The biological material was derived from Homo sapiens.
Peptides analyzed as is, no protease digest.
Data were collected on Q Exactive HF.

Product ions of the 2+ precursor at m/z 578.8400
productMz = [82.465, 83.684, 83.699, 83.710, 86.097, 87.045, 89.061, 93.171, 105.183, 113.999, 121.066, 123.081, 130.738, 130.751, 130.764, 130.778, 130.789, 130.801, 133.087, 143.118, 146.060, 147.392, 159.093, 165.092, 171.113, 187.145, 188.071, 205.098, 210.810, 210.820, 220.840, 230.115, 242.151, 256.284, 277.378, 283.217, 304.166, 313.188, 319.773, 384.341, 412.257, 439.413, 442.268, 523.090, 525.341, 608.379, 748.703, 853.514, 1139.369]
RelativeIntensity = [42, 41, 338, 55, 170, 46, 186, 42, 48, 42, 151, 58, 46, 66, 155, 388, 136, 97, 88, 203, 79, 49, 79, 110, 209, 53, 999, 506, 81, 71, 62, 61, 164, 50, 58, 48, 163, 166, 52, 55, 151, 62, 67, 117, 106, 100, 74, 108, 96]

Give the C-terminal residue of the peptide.
Residue: tryptophan (W).

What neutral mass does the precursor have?
1155.665 Da, where the mass equals 2 times (m/z − 1.00728).

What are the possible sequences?
AVAAVLTQVVW (prob. 99%)

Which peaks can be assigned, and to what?
205.10	y1
304.17	y2
171.11	b2
242.15	b3
313.19	b4
412.26	b5
525.34	b6
853.51	b9
608.38	b7-H2O
143.12	a2
442.27	int(VLTQ)
86.10	immonium L/I
159.09	immonium W

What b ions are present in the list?
b2, b3, b4, b5, b6 and b9.